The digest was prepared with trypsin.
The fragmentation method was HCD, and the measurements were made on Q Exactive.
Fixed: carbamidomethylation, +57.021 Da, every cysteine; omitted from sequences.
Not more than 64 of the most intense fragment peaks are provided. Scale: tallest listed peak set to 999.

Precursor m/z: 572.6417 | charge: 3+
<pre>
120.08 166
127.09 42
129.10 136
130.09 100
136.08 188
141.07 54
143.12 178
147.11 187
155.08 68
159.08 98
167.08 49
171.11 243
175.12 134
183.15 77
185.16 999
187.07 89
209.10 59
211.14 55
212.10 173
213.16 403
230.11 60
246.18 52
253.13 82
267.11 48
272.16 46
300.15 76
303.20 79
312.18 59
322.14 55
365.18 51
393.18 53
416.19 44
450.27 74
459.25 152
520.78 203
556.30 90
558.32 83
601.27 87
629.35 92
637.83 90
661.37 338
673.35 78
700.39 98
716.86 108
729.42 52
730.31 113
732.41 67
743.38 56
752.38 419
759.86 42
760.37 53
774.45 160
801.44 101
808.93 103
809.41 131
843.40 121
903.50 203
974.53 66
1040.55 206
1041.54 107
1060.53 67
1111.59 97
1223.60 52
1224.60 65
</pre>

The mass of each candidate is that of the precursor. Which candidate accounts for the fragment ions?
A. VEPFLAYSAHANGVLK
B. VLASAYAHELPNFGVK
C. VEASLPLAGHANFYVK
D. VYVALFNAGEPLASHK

B. Totals of matched b and y ions: 2 for A, 17 for B, 5 for C and 2 for D.

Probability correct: 0.99
Peak annotations: 120.08 = imm F; 129.10 = y1-H2O; 130.09 = y1-NH3; 136.08 = imm Y; 141.07 = internal AS-H2O; 147.11 = y1; 159.08 = internal AS; 183.15 = internal LP-CO; 185.16 = a2; 209.10 = internal AH; 211.14 = internal LP; 212.10 = internal PN; 213.16 = b2; 230.11 = internal ASA; 246.18 = y2; 267.11 = internal HE; 272.16 = internal LAS; 303.20 = y3; 322.14 = internal SAY; 393.18 = internal ASAY; 416.19 = internal PNFG; 450.27 = y4; 520.78 = y9++; 556.30 = y10++; 637.83 = y11++; 661.37 = y6; 673.35 = y12++; 716.86 = y13++; 743.38 = y14-H2O++; 752.38 = y14++; 774.45 = y7; 808.93 = y15++; 903.50 = y8; 1040.55 = y9; 1111.59 = y10